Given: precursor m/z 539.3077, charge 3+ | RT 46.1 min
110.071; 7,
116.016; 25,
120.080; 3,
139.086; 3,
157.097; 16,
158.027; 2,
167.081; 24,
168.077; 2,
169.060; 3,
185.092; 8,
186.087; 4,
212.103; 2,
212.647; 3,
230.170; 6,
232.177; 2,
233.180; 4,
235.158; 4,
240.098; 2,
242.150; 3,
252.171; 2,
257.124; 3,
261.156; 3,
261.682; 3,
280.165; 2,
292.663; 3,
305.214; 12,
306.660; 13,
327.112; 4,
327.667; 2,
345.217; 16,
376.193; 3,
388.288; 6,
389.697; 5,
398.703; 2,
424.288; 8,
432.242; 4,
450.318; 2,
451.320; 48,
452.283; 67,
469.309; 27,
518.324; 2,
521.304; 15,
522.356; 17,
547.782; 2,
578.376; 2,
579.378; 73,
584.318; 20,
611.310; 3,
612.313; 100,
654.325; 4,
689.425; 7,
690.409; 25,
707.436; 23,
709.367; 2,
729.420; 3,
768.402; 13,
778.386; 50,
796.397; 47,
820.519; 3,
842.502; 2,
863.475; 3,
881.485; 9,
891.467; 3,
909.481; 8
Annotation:
* 451.320 = y1
* 522.356 = y2
* 261.682 = y2(2+)
* 579.378 = y3
* 707.436 = y4
* 820.519 = y5
* 452.283 = b1
* 612.313 = b2
* 709.367 = b3
* 796.397 = b4
* 909.481 = b5
* 689.425 = y4-H2O
* 690.409 = y4-NH3
* 778.386 = b4-H2O
* 891.467 = b5-H2O
* 424.288 = a1
* 584.318 = a2
* 768.402 = a4
* 881.485 = a5
* 157.097 = int(PS-CO)
* 167.081 = int(PS-H2O)
* 185.092 = int(PS)
* 186.087 = int(QG)
* 242.150 = int(IQ)
* 257.124 = int(QGA)
* 120.080 = Imm-F
* 305.214 = cleaved tag
Best match: [TMTpro]-FC[Carbamidomethyl]PSIQGAK[TMTpro]
Chance of being right: 0.99
Mods: a TMTpro tag on the N-terminus, carbamidomethylation on C2 and a TMTpro tag on K9
Elemental formula: C60[13C]14H120N14[15N]4O19S
Monoisotopic mass: 1614.9049 Da
Mass error: -2.2 ppm
Explained intensity: 75%
Backbone bonds with an ion: 8 of 8
From protein: F-box only protein 30 (FBXO30, Q8TB52)
Species: Homo sapiens
Residues whose order the peaks leave open: none

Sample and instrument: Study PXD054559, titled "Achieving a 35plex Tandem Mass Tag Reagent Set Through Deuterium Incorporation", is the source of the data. Source organism: Homo sapiens. Proteolysis: trypsin. Fragmented by HCD.